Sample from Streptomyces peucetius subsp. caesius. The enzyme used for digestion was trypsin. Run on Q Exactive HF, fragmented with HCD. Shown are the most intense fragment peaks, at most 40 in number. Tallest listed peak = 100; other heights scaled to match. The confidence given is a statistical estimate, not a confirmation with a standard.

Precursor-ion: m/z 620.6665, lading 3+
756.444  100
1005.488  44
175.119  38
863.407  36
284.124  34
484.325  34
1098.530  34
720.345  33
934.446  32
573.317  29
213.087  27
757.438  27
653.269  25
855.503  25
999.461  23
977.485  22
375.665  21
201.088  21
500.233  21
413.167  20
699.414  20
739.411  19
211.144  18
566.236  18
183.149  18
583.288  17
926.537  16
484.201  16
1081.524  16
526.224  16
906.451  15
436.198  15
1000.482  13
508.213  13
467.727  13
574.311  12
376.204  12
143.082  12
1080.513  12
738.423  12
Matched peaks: 175.12 is y1 +R; 484.33 is y4 +PLV; 699.41 is y6 +NT; 855.50 is y8 +VG; 926.54 is y9 +A; 566.24 is b4; 653.27 is b5 +S; 375.67 is b6++ +P; 863.41 is b7 +L; 934.45 is b8 +A; 467.73 is b8++; 1005.49 is b9 +A; 738.42 is y7-H2O; 739.41 is y7-NH3; 906.45 is a8; 977.49 is a9; 143.08 is int. AA; 183.15 is int. PL-CO; 211.14 is int. PL
Candidate peptides: {"MRYDSPLAAVGNTPLVR": "99%"}
Chemical formula: C81H134N24O24S
Mass error: +2.9 ppm
Explained intensity: 46%
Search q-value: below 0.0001
Taxon: Streptomyces peucetius